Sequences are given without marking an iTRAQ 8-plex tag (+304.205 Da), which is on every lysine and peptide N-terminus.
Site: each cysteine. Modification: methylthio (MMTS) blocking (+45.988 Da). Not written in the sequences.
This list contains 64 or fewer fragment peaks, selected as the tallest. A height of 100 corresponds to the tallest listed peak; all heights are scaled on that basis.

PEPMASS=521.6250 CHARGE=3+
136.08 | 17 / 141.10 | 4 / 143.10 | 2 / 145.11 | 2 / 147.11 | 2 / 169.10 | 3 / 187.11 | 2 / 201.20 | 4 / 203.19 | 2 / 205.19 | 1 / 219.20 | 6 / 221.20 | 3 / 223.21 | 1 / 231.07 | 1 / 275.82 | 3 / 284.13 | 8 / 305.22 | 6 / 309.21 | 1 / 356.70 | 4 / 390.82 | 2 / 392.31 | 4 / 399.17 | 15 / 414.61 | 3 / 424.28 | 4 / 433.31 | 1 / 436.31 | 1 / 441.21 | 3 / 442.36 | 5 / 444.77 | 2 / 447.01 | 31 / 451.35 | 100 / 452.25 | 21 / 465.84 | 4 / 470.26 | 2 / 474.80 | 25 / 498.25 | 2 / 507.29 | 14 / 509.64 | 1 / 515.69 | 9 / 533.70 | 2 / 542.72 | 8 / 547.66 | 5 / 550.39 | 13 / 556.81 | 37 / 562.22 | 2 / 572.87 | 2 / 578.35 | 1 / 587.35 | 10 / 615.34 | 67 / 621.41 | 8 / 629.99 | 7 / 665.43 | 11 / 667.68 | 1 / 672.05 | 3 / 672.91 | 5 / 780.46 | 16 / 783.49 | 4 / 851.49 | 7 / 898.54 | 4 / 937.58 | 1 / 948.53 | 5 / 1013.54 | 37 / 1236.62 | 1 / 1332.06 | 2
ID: FYPADDVK
Estimated probability: 0.99
Other candidates: none found
Formula: C59[13C]14H111N15[15N]2O20; Calculated monoisotopic mass: 1561.8602 Da; Mass error: -4.5 ppm; Intensity explained: 61%; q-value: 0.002; Neutral mass: 1561.853 Da; Residues whose order the peaks leave open: F1-Y2
What each peak is:
y1 451.35
b2 615.34
b6 1013.54
y6^2+ 474.80
Imm-Y 136.08
y4 780.46
b6^2+ 507.29
y2 550.39
y3 665.43
a2 587.35
precursor-18^3+ 515.69
y5 851.49
y6 948.53
a1 424.28
b4 783.49
b5 898.54
b4^2+ 392.31
y6-18^2+ 465.84
y2^2+ 275.82
b6-18^2+ 498.25

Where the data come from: Species of origin: Vitis vinifera. Nuclei isolated; sequential NaCl, H2SO4 and SDS nuclear protein extraction; trypsin digestion; iTRAQ 8-plex labelling; SCX fractionation into 8 master fractions; nano-LC C18 on LTQ-Orbitrap Velos with CID and HCD data-dependent acquisition. Sample details: strain: 41B embryogenic cell line; material: nuclei of embryogenic suspension cells; medium: half-strength MS medium with glycerol, maltose and naphthoxyacetic acid; extract: NaCl fraction (nucleosolic proteins); itraq mix: wild type (4 channels) and VvMSA-RNAi (4 channels). Proteins were cut into peptides with trypsin. Spectrometer: LTQ Orbitrap Velos. Fragment m/z values are accurate only to about 0.5.